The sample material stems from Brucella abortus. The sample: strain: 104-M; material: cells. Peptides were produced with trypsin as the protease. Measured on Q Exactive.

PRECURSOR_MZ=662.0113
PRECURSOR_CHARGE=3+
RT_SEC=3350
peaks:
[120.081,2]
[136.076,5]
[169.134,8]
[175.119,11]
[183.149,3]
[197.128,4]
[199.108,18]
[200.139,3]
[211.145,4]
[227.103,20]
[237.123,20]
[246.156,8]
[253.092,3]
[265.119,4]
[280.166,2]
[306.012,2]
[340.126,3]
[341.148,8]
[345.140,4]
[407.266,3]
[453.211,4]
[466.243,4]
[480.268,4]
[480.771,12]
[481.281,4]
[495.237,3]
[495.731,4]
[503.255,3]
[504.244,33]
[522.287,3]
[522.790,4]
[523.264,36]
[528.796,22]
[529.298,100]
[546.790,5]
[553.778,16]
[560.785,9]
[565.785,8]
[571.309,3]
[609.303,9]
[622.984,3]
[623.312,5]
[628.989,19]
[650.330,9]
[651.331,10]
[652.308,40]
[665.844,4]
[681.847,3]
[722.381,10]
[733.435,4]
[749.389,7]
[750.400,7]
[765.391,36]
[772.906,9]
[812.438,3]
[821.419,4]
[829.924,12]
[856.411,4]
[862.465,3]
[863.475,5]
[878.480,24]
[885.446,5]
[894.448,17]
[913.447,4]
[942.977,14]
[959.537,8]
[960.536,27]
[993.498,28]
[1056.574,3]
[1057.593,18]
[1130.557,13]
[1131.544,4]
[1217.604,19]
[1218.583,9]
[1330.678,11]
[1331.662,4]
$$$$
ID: VPENTLLSHDLLEGGYAR
Reliability: confident
Alternatives: none in contention
Chemical formula: C87H138N24O29; Monoisotopic mass: 1983.0062 Da; Error: +3.0 ppm; Matched intensity: 54%; Bond coverage: 16 of 17; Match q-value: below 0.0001; Residues the ladder does not order: G15-Y16
Ion assignments: y1 at 175.119, y2 at 246.156, y4 at 466.243, y5 at 523.264, y6 at 652.308, y7 at 765.391, y8 at 878.480, y9 at 993.498, y10 at 1130.557, y10^2 at 565.785, y11 at 1217.604, y11^2 at 609.303, y12 at 1330.678, y12^2 at 665.844, y13^2 at 722.381, y14^2 at 772.906, y15^2 at 829.924, y16^2 at 894.448, y17^2 at 942.977, y17^3 at 628.989, b2 at 197.128, b10^2 at 553.778, y15-17^2 at 821.419, y16-18^2 at 885.446, b7-17 at 750.400, a2 at 169.134, internal-PE-28 at 199.108, internal-PE at 227.103, internal-HD at 253.092, internal-SHD at 340.126, internal-PEN at 341.148, internal-ENT at 345.140, internal-LSHD at 453.211, Imm-Y at 136.076